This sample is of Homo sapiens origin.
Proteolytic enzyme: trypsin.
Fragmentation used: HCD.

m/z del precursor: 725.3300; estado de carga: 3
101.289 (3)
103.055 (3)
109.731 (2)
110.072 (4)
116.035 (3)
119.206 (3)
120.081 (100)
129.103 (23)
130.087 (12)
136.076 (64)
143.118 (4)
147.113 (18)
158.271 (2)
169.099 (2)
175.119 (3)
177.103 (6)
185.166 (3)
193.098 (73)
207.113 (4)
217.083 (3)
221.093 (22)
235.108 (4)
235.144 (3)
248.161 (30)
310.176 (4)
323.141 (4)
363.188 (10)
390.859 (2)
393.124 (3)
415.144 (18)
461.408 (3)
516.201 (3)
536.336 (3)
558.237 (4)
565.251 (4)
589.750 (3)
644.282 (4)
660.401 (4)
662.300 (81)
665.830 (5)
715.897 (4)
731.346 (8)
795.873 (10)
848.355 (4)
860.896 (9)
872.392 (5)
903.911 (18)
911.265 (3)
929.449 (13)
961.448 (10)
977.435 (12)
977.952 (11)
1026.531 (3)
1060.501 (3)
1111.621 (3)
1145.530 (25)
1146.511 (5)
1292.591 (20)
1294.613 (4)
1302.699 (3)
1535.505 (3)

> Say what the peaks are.
147.11 y1 +K
248.16 y2 +T
363.19 y3 +D
565.25 y5 +SD
662.30 y6 +P
848.36 y8 +AD
961.45 y9 +L
1060.50 y10 +V
665.83 y12++ +NR
731.35 y13++ +M
795.87 y14++ +E
903.91 y16++ +SE
977.44 y17++ +F
221.09 b2 +GY
129.10 y1-H2O
130.09 y1-NH3
644.28 y6-H2O
323.14 y6-NH3++
193.10 a2
207.11 int(FS-CO)
217.08 int(SE)
235.11 int(FS)
415.14 int(DPSD)
120.08 immonium F
136.08 immonium Y

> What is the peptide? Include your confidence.
GYFSEEMNRVLADPSDDTK
Reliability: 0.99
Other contenders: none

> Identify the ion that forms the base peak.
It is immonium F at m/z 120.081: the immonium ion of phenylalanine.